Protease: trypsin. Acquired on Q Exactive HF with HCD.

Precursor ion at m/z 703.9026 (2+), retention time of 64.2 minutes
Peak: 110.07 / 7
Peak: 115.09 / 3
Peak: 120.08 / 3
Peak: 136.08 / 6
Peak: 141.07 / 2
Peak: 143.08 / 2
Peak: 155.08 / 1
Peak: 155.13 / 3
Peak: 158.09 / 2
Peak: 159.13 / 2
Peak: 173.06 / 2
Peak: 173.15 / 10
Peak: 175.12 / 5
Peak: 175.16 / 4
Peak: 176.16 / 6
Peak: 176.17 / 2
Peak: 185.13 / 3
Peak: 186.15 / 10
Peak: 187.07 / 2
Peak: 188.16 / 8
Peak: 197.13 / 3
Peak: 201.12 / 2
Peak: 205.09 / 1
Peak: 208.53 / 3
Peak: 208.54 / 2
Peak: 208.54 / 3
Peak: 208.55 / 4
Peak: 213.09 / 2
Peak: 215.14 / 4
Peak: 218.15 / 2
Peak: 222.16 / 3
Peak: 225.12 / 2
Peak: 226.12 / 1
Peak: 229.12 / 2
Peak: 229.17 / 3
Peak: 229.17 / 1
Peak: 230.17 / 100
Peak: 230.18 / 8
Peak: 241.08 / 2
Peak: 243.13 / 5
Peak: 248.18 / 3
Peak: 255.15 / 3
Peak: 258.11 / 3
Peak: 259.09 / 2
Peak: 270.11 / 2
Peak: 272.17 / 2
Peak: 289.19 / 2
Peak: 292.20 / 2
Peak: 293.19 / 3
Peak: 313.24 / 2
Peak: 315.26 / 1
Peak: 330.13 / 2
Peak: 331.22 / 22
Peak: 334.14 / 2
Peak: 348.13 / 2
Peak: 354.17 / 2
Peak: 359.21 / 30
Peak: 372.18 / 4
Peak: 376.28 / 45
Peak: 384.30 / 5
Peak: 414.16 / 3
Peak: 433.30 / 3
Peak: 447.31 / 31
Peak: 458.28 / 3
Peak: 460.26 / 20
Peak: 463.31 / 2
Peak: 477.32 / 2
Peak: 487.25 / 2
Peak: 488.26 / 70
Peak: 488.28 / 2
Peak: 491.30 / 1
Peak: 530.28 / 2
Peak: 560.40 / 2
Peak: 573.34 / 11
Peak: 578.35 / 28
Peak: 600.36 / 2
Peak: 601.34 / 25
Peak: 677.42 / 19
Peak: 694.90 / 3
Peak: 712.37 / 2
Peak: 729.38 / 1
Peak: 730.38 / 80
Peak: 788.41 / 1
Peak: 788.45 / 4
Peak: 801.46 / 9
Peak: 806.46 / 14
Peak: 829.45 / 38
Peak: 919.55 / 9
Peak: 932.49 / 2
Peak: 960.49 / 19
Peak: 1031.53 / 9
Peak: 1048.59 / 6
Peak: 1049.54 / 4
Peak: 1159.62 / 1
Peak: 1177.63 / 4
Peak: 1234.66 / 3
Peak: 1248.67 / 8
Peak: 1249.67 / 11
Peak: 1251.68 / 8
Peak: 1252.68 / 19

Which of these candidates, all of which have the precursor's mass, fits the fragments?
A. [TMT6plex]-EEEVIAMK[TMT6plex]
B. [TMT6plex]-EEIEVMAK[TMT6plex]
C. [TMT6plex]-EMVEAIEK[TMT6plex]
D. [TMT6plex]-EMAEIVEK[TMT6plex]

(B)
Matched b and y ions by option: 8 for A, 14 for B, 4 for C and 4 for D.

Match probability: 99%
Identified fragments: 376.28: y1 | 447.31: y2 | 578.35: y3 | 677.42: y4 | 806.46: y5 | 919.55: y6 | 1048.59: y7 | 359.21: b1 | 488.26: b2 | 601.34: b3 | 730.38: b4 | 829.45: b5 | 960.49: b6 | 1031.53: b7 | 788.45: y5-H2O | 712.37: b4-H2O | 331.22: a1 | 460.26: a2 | 573.34: a3 | 801.46: a5 | 932.49: a6 | 694.90: precursor-H2O++ | 201.12: internal EV-CO | 215.14: internal EI-CO | 225.12: internal EI-H2O | 229.12: internal EV | 243.13: internal EI | 354.17: internal EIE-H2O | 372.18: internal EIE | 230.17: tag ion